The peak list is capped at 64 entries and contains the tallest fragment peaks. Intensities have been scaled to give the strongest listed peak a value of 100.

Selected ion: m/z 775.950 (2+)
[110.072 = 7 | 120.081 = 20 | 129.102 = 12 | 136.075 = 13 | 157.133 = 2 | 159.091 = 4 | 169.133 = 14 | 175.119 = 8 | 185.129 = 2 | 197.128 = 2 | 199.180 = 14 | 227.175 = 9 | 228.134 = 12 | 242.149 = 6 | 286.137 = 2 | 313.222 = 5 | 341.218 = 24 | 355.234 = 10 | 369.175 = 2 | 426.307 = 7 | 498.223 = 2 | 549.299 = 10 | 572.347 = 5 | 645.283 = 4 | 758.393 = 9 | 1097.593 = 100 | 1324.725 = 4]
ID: LIAGVPELADIANVR [0.45]; or LIAGVPELADLANVR [0.45]
Mass alone cannot separate the I and L versions.
Assignments, taking the likeliest candidate:
m/z 157.133: int IA-CO
m/z 169.133: int VP-CO
m/z 175.119: y1
m/z 185.129: int IA
m/z 197.128: int VP
m/z 199.180: a2
m/z 227.175: b2
m/z 228.134: int AGV
m/z 242.149: int IAG
m/z 341.218: int IAGV
m/z 355.234: b4
m/z 549.299: y10²⁺
m/z 572.347: y5
m/z 1097.593: y10
m/z 1324.725: y13

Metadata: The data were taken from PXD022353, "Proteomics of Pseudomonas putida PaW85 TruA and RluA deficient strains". The sample was taken from Pseudomonas putida KT2440. The sample: strain: PaW85 (KT2440 isogenic); material: whole cells; genotype: wild type; medium: M9 glucose + casamino acids; time: mid-log phase. Protease for the digest: trypsin. Measured on LTQ Orbitrap XL.